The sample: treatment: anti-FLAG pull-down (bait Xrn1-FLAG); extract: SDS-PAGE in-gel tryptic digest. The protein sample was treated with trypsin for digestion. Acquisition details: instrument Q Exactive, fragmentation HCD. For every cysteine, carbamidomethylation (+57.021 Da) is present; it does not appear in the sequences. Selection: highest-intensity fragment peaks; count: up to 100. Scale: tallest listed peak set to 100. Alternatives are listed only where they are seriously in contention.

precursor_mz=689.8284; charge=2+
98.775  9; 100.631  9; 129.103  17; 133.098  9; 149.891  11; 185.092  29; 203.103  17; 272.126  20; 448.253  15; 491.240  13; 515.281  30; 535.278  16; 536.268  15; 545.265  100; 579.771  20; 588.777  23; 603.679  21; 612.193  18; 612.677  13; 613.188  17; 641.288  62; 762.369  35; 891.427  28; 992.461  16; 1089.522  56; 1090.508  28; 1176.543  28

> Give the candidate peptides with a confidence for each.
1) TTSPTEANEVSSR | 99%

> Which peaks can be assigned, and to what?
{"b2-H2O": 185.092, "b2": 203.103, "b3-H2O": 272.126, "y4": 448.253, "y10 2+": 545.265, "y11-H2O 2+": 579.771, "y11 2+": 588.777, "y7": 762.369, "y8": 891.427, "y9": 992.461, "y10": 1089.522, "y11": 1176.543}

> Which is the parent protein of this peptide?
Kinesin-like protein KIP3 (KIP3, P53086), residues 297 to 309.

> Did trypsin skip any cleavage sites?
Missed sites: 0.

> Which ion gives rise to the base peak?
m/z 545.265 is labelled y10 2+, which refers to the last 10 residues (PTEANEVSSR), charge 2+.

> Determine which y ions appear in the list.
y4, y7, y8, y9, y10 and y11.